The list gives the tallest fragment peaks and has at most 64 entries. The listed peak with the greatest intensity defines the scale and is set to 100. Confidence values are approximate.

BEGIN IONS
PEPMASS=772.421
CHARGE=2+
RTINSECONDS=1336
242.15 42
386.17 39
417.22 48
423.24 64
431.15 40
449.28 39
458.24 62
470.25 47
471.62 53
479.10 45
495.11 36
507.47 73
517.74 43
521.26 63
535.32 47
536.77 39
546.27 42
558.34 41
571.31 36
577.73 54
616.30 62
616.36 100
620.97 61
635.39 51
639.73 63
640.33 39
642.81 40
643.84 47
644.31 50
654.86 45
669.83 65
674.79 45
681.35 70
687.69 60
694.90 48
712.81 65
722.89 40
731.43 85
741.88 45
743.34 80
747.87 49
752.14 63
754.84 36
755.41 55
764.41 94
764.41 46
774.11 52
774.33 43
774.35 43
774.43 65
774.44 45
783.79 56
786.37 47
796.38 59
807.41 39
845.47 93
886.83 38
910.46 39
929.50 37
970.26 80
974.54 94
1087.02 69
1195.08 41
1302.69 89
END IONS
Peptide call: LQTEVQNPSVTSKI
Chance of being right: 0.90
Not ruled out: n/a
Modified residues: none
Formula: C66H114N18O24
Theoretical neutral mass: 1542.8253 Da
Cleavages seen: 5 of 13
Protein: Bifunctional epoxide hydrolase 2 (Ephx2, P34914)
Protein positions: 541-554
Taxon: Mus musculus
Observed mass: 1542.827 Da
Residues whose order the peaks leave open: L1-Q2, T3-V5, S9-I14
Annotation: 242.15 is b2, 423.24 is y8++, 571.31 is b5, 616.36 is y6-H2O, 681.35 is b6-H2O, 731.43 is y7, 796.38 is b7-NH3, 845.47 is y8, 910.46 is b8, 1302.69 is y12

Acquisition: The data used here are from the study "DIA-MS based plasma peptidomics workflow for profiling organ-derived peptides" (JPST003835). Taxon: Mus musculus. The experiment did not involve protease digestion of the sample. Run on timsTOF HT.